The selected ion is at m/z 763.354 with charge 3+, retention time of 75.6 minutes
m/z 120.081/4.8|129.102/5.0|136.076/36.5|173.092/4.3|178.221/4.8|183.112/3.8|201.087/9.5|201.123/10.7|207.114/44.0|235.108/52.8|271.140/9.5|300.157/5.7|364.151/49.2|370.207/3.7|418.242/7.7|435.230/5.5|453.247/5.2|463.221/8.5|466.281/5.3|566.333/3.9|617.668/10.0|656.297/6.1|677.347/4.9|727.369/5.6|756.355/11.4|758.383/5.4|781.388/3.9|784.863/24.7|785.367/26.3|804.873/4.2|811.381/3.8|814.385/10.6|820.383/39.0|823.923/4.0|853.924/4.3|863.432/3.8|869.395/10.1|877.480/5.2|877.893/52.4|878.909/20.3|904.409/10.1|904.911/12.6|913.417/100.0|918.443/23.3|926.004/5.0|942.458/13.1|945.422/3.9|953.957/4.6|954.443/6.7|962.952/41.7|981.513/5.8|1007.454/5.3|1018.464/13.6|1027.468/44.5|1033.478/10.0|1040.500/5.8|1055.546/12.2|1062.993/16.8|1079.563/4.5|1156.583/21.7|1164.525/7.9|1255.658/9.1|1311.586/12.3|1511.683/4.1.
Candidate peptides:
1. YAEVADAGSIFMDHFTDRDK (confidence 0.90)
Modifications: none | Elemental formula: C100H146N26O34S | Calculated mass: 2287.0215 Da | Intensity explained: 78% | Order taken from the database: S9-I10, F15-D17, R18-K20
Identified fragments: imm(F) 120.081; y1-H2O 129.102; imm(Y) 136.076; int. AE-CO 173.092; int. SI-H2O 183.112; int. AE 201.087; int. SI 201.123; a2 207.114; b2 235.108; int. AEV 300.157; b3 364.151; y3 418.242; b4 463.221; y10++ 656.297; y12++ 756.355; y6 781.388; y13++ 784.863; y13++ iso1 785.367; y14-H2O++ 811.381; y14++ 820.383; b16-H2O++ 869.395; y15++ 877.893; y16-H2O++ 904.409; y16-NH3++ 904.911; y16++ 913.417; y7 918.443; y17-H2O++ 953.957; y17-NH3++ 954.443; y17++ 962.952; y18-H2O++ 1018.464; y18++ 1027.468; y8 1033.478; y19++ 1062.993; y9 1164.525; y10 1311.586; y12 1511.683

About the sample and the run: For digestion, trypsin was used. The spectra come from Orbitrap Fusion Lumos, and fragmentation was by HCD.